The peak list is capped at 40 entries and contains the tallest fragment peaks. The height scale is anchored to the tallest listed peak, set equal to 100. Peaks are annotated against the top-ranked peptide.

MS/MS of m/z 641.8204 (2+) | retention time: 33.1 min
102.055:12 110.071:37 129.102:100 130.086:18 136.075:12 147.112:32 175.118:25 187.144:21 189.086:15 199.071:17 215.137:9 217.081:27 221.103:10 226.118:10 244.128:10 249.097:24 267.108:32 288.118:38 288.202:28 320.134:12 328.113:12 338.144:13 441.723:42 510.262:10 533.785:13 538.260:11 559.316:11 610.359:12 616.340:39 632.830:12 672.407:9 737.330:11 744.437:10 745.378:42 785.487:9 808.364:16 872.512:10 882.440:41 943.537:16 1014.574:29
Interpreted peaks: 102.055 [Imm-E], 110.071 [Imm-H], 175.118 [y1], 189.086 [a2], 199.071 [b2-H2O], 217.081 [b2], 249.097 [internal HE-H2O], 267.108 [internal HE], 288.118 [b3], 288.202 [y2], 441.723 [y8++], 510.262 [a5], 533.785 [y10++], 538.260 [b5], 559.316 [y5], 616.340 [y6], 745.378 [y7], 882.440 [y8]
Top hit: TDALHEGAAELR
Reliability: 99%
Runners-up: -
Modified residues: none
Formula: C53H87N17O20
Calculated mass: 1281.6313 Da
Precursor error: -4.0 ppm
Intensity explained: 54%
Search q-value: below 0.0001
Order taken from the database: T1-D2, A8-E10

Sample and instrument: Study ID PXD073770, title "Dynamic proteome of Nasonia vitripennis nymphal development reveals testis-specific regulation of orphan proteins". This one is from Nasonia vitripennis. Enzyme used for proteolysis: trypsin. The experiment used Q Exactive HF as its mass spectrometer.